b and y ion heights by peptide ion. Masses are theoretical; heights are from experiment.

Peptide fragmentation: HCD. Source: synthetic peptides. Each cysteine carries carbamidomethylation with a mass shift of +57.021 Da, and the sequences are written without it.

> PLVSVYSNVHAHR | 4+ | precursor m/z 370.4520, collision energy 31
175.12 578 y1
192.11 12 y3++
211.14 802 b2
260.64 420 y4++
310.17 161 y5++
310.21 374 b3
312.18 262 y2
367.20 222 y6++
383.21 676 y3
397.24 556 b4
410.71 971 y7++
492.24 307 y8++
496.31 22 b5
520.27 999 y4
619.34 258 y5
733.39 151 y6
820.42 109 y7

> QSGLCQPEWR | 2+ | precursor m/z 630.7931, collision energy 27
175.12 101 y1
216.10 124 b2
273.12 74 b3
361.20 231 y2
386.20 165 b4
438.20 154 y6++
490.24 36 y3
494.74 9 y7++
546.23 54 b5
566.76 15 y9++
587.29 999 y4
674.29 27 b6
715.35 346 y5
875.38 530 y6
988.47 58 y7
1045.49 332 y8
1132.52 105 y9

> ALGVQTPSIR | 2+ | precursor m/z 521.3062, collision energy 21
175.12 36 y1
185.13 376 b2
242.15 242 b3
288.20 6 y2
341.22 428 b4
351.20 127 y6++
375.24 16 y3
400.73 64 y7++
429.25 241 y8++
469.28 149 b5
472.29 361 y4
485.79 150 y9++
570.32 113 b6
573.34 436 y5
701.39 999 y6
800.46 67 y7
857.48 683 y8
867.49 15 b9

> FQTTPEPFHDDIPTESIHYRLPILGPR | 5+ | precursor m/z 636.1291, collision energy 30
165.10 445 y3++
276.13 487 b2
329.19 26 y3
377.18 49 b3
407.91 76 y10+++
442.28 43 y4
445.61 11 y11+++
474.62 30 y12+++
517.63 7 y13+++
542.83 115 y9++
583.67 467 y15+++
611.36 255 y10++
621.36 10 y16+++
652.41 30 y6
667.91 65 y11++
711.42 209 y12++
743.73 183 y19+++
775.94 180 y13++
792.75 44 y20+++
825.10 545 y21+++
826.47 320 y14++
868.12 27 y22+++
874.99 999 y15++
900.47 381 y23+++
931.54 87 y16++
934.15 20 y24+++
989.05 83 y17++
1046.56 111 y18++
1115.09 57 y19++
1188.63 11 y20++
1237.15 40 y21++

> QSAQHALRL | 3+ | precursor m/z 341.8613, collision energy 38
132.10 91 y1
287.14 30 b3
288.20 452 y2
305.20 287 y5++
401.29 282 y3
472.32 999 y4
609.38 470 y5
737.44 72 y6

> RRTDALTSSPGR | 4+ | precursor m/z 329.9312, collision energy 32
157.11 32 b2++
165.10 166 y3++
175.12 385 y1
232.14 267 y2
265.15 999 b4++
300.66 355 b5++
301.17 96 b8+++
329.19 737 y3
357.21 166 b6++
407.73 67 b7++
416.23 59 y4
503.26 52 y5
529.28 18 b4
600.32 36 b5

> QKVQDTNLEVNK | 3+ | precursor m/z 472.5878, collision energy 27
147.11 183 y1
257.16 19 b2
261.16 494 y2
300.16 30 b5++
301.68 139 y5++
350.68 26 b6++
356.23 86 b3
360.22 738 y3
407.71 55 b7++
409.22 17 y7++
464.25 23 b8++
484.29 23 b4
489.27 999 y4
599.31 104 b5
602.35 764 y5
644.35 89 y11++
700.36 276 b6
716.39 588 y6
814.41 170 b7
817.44 111 y7
932.47 109 y8